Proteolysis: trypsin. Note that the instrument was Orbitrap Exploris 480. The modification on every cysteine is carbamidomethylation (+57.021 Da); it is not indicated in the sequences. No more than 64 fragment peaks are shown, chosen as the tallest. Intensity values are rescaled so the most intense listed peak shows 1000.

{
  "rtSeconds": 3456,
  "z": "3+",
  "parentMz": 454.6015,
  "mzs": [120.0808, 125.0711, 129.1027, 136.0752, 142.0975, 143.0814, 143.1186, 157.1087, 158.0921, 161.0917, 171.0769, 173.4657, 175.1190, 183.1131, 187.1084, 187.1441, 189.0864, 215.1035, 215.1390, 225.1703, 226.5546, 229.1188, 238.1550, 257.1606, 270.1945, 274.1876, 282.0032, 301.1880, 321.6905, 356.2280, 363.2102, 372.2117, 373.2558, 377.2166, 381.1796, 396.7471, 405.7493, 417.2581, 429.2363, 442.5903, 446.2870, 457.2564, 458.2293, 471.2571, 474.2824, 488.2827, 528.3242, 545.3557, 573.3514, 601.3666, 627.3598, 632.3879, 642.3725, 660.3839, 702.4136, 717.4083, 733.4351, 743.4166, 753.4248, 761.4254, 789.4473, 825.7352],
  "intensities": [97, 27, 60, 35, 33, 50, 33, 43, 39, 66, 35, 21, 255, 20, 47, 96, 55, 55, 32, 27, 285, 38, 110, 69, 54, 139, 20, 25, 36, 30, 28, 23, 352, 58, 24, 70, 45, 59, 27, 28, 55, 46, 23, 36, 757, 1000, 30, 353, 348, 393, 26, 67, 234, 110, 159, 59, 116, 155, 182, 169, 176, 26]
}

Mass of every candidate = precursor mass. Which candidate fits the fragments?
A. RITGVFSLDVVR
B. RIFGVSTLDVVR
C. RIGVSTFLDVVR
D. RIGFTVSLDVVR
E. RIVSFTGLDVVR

B: RIFGVSTLDVVR.

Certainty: 0.99
Fragment ions: 120.0808 [imm(F)], 157.1087 [y1-H2O], 158.0921 [y1-NH3], 161.0917 [internal-ST-CO], 171.0769 [internal-ST-H2O], 175.1190 [y1], 187.1084 [internal-VS], 187.1441 [internal-TL-CO], 189.0864 [internal-ST], 215.1035 [internal-DV], 215.1390 [internal-TL], 229.1188 [internal-LD], 257.1606 [y2-NH3], 270.1945 [b2], 274.1876 [y2], 301.1880 [y5++], 321.6905 [b6-H2O++], 356.2280 [y3-NH3], 372.2117 [b7-H2O++], 373.2558 [y3], 417.2581 [b3], 429.2363 [internal-TLDV], 446.2870 [a4], 457.2564 [b4-NH3], 471.2571 [y4-NH3], 474.2824 [b4], 488.2827 [y4], 545.3557 [a5], 573.3514 [b5], 601.3666 [y5], 632.3879 [a6], 642.3725 [b6-H2O], 660.3839 [b6], 702.4136 [y6], 733.4351 [a7], 743.4166 [b7-H2O], 761.4254 [b7], 789.4473 [y7]